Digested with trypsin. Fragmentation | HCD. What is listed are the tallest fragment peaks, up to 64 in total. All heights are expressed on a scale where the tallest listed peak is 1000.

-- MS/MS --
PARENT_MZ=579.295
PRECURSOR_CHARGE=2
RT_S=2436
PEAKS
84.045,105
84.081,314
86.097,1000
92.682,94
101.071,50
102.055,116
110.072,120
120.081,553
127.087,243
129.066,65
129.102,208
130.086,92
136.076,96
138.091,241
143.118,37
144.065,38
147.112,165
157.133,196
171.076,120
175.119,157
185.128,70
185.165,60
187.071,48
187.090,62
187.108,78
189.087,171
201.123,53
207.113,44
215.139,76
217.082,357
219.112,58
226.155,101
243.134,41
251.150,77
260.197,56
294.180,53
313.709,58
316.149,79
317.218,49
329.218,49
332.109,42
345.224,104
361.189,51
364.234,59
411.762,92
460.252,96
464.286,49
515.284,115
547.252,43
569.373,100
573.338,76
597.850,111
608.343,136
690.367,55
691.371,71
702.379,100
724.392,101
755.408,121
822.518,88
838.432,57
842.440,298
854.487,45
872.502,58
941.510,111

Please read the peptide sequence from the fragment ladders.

The 2+ precursor at m/z 579.295 corresponds to a neutral mass of 1156.575 Da.

y ions read from the C-terminal end; the starting point is water plus a proton (19.018):
y1 147.112: +128.094 = K
y2 260.197: +113.085 = L/I
y3 317.218: +57.021 = G
y4 464.286: +147.068 = F
y6 608.343: +144.057 = maybe G + S; order not shown
y7 755.408: +147.065 = F
y8 842.440: +87.032 = S
y9 941.510: +99.070 = V
Subtract the last y ion from the whole peptide (MH+): 216.07 = maybe D + T, or E + S; order not shown

The b series goes from the N-terminus, and its starting value is a proton (1.007):
b2 217.082: +216.075 = maybe D + T, or E + S; order not shown
b3 316.149: +99.067 = V

Combined: [216.075 Da]VSF[144.057 Da]FGLK. These steps give only the mass of each gap. I and L are not distinguished.

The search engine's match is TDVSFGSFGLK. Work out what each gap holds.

- TD: calculated 216.075, observed 216.075
- GS: calculated 144.053, observed 144.057
The peptide's calculated mass is 1156.576 Da.

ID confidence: 99%
Assignments:
immonium K-NH3	84.081
immonium L/I	86.097
immonium F	120.081
y1-H2O	129.102
y1-NH3	130.086
y1	147.112
int VS	187.108
a2	189.087
b2	217.082
y2	260.197
b3	316.149
y3	317.218
y4	464.286
y6	608.343
y7	755.408
y8	842.440
y9	941.510